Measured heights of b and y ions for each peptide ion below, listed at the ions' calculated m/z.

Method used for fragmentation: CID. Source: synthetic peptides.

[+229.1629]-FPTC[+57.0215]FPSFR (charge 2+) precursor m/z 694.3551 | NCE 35
377.239		470 [b1]
474.291		10 [b2]
506.272		90 [y4]
575.339		20 [b3]
653.341		40 [y5]
735.370		70 [b4]
813.371		30 [y6]
882.438		200 [b5]
914.419		30 [y7]
1011.472		1000 [y8]
1066.523		50 [b7]
1213.591		70 [b8]

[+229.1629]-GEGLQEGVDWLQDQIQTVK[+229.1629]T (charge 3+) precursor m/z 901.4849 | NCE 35
416.234		48 [b2]
459.795		71 [y6^2]
473.256		24 [b3]
477.323		1000 [y2]
576.392		190 [y3]
581.337		24 [y8^2]
586.340		119 [b4]
645.367		48 [y9^2]
677.440		238 [y4]
701.909		24 [y10^2]
714.398		190 [b5]
794.948		95 [y11^2]
805.498		524 [y5]
843.441		286 [b6]
852.462		119 [y12^2]
918.582		119 [y6]
930.507		24 [y14^2]
995.028		24 [y15^2]
999.531		405 [b8]
1046.641		119 [y7]
1059.057		24 [y16^2]
1114.558		357 [b9]
1115.599		190 [y17^2]
1144.110		48 [y18^2]
1161.668		119 [y8]
1289.726		71 [y9]
1300.637		190 [b10]
1413.721		214 [b11]
1541.780		71 [b12]
1656.807		24 [b13]
1784.865		24 [b14]
1897.949		48 [b15]

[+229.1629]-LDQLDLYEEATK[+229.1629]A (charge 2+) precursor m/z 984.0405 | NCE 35
343.254		90 [b1]
447.313		90 [y2]
458.281		560 [b2]
548.361		120 [y3]
586.340		220 [b3]
619.398		220 [y4]
691.374		10 [y10^2]
699.424		150 [b4]
748.440		230 [y5]
755.404		30 [y11^2]
812.917		60 [y12^2]
814.451		1000 [b5]
877.483		230 [y6]
927.535		300 [b6]
939.517		720 [b12^2]
1040.546		260 [y7]
1090.598		170 [b7]
1153.630		640 [y8]
1219.641		170 [b8]
1268.657		210 [y9]
1348.683		160 [b9]
1381.741		90 [y10]
1419.720		80 [b10]
1509.800		210 [y11]
1520.768		50 [b11]
1624.827		100 [y12]

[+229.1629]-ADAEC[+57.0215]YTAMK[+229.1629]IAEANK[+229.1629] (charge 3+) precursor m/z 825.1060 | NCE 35
301.207		59 [b1]
345.703		12 [y4^2]
376.276		153 [y1]
416.234		424 [b2]
487.271		82 [b3]
490.319		153 [y2]
561.356		424 [y3]
616.314		376 [b4]
681.913		200 [y8^2]
690.398		306 [y4]
717.431		188 [y9^2]
761.435		624 [y5]
767.955		118 [y10^2]
776.345		118 [b5]
800.399		1000 [b10^2]
849.487		118 [y11^2]
856.941		588 [b11^2]
874.520		353 [y6]
892.460		482 [b12^2]
929.502		259 [y12^2]
939.408		82 [b6]
956.981		718 [b13^2]
992.500		235 [b14^2]
994.023		177 [y13^2]
1029.542		847 [y14^2]
1040.456		94 [b7]
1049.521		318 [b15^2]
1087.055		224 [y15^2]
1111.493		106 [b8]
1231.777		71 [y7]
1242.533		94 [b9]
1362.818		35 [y8]
1433.855		24 [y9]

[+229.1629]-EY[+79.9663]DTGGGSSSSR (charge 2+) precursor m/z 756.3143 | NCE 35
262.151		70 [y2]
349.183		20 [y3]
359.213		40 [b1]
398.183		10 [y9^2]
436.215		20 [y4]
455.697		10 [y10^2]
523.247		30 [y5]
577.211		20 [y11^2]
580.269		40 [y6]
602.242		60 [b2]
637.290		120 [y7]
694.311		160 [y8]
717.269		1000 [b3]
795.359		440 [y9]
818.317		30 [b4]
875.339		30 [b5]
910.386		20 [y10]
932.360		60 [b6]
989.381		50 [b7]
1076.413		20 [b8]
1153.416		50 [y11]
1163.446		10 [b9]
1250.478		70 [b10]
1337.510		30 [b11]

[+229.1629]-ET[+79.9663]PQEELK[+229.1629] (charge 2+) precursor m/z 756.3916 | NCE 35
359.213		30 [b1]
376.276		30 [y1]
489.360		30 [y2]
540.227		150 [b2]
618.402		40 [y3]
747.445		60 [y4]
894.381		20 [b5]
972.556		1000 [y6]
1023.423		20 [b6]
1136.507		20 [b7]

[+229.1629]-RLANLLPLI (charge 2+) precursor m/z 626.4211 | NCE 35
245.186		30 [y2]
342.239		310 [y3]
342.721		100 [b4^2]
386.271		20 [b1]
399.263		110 [b5^2]
455.323		450 [y4]
499.355		20 [b2]
504.332		510 [b7^2]
560.874		580 [b8^2]
568.407		20 [y5]
570.393		340 [b3]
684.435		30 [b4]
797.519		100 [b5]
866.571		10 [y8]
910.604		1000 [b6]
1120.740		20 [b8]

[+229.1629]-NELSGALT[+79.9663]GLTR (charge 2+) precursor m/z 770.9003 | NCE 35
276.167		50 [y2]
344.213		70 [b1]
370.689		10 [y6^2]
389.251		20 [y3]
434.718		30 [y8^2]
446.272		1000 [y4]
473.256		340 [b2]
478.234		20 [y9^2]
534.776		60 [y10^2]
586.340		220 [b3]
599.297		60 [y11^2]
627.286		70 [y5]
673.372		370 [b4]
730.393		720 [b5]
740.370		220 [y6]
801.430		190 [b6]
811.407		70 [y7]
868.429		100 [y8]
914.514		160 [b7]
955.461		70 [y9]
1068.545		190 [y10]
1095.528		30 [b8]
1197.588		70 [y11]
1265.634		120 [b10]
1366.682		80 [b11]

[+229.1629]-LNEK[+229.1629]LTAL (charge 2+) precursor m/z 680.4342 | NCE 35
343.254		140 [b1]
457.297		70 [b2]
472.302		350 [b4^2]
528.845		490 [b5^2]
579.368		1000 [b6^2]
586.340		230 [b3]
614.887		900 [b7^2]
774.529		220 [y5]
903.571		80 [y6]
943.598		20 [b4]
1017.614		310 [y7]
1056.682		30 [b5]

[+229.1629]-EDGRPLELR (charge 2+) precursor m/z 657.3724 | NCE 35
288.203		470 [y2]
359.213		90 [b1]
420.756		170 [y7^2]
449.253		10 [b6^2]
474.240		630 [b2]
478.270		120 [y8^2]
513.775		60 [b7^2]
530.330		10 [y4]
531.261		20 [b3]
570.317		200 [b8^2]
627.382		1000 [y5]
687.362		110 [b4]
783.484		10 [y6]
840.505		410 [y7]
897.499		40 [b6]
955.532		50 [y8]
1026.542		550 [b7]
1139.626		110 [b8]